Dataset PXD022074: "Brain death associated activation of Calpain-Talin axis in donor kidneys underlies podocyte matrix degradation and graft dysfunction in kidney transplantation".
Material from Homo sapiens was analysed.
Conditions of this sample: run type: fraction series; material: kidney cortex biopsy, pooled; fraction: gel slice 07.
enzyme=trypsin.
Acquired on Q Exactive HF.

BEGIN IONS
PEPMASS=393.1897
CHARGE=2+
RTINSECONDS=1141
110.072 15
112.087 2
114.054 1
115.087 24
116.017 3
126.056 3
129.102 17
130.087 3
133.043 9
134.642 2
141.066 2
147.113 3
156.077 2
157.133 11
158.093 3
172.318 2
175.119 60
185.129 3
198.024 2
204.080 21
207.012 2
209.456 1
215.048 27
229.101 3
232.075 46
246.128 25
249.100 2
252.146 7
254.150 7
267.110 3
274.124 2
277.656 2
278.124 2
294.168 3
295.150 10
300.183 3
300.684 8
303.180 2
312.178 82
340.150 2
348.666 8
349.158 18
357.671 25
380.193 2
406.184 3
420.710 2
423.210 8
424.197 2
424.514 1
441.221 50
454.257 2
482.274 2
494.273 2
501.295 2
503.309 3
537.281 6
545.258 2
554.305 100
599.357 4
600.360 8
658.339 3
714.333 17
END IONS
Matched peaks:
- y1, 175.119
- y2, 312.178
- y3, 441.221
- b3, 274.124
- y1-17, 158.093
- y2-18, 294.168
- y2-17, 295.150
- y3-18, 423.210
- y3-17, 424.197
- a3, 246.128
- imm. H, 110.072
- imm. R-17, 112.087
ID: MAAAEHR
How sure: 55%
Close rivals: AMAAEHR 20%
The order of two neighbouring residues is in doubt.
Observed mass: 784.365 Da